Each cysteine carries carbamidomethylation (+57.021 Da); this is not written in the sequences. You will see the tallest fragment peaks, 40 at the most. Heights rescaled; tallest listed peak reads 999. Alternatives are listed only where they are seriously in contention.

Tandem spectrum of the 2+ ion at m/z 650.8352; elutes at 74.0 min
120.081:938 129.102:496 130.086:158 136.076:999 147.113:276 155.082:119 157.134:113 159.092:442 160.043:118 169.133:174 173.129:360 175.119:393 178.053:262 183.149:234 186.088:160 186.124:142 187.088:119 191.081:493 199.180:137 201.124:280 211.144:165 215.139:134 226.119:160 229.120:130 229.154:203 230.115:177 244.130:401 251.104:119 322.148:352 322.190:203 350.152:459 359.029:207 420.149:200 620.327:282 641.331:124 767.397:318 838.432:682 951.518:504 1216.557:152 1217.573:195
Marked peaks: {"y1": 175.119, "y6": 620.327, "y7": 767.397, "y8": 838.432, "y9": 951.518, "b2": 350.152, "GP internal": 155.082, "imm F": 120.081, "imm Y": 136.076, "imm W": 159.092}
Sequence: YWIAFGPHGPR, 99%
PTMs: none; Calculated monoisotopic mass: 1299.6513 Da; Share of listed intensity explained: 44%; Bond coverage: 5 of 10; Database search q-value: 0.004; Peptide ends: one end was not made by the enzyme; Order not shown by the fragments: Y1-W2, G6-P10

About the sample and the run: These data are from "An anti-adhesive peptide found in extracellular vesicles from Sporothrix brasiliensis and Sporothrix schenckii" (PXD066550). The sample was prepared from Sporothrix sp. Cleaved with trypsin. The peptide ions were fragmented by HCD; the mass spectrometer was Orbitrap Exploris 480.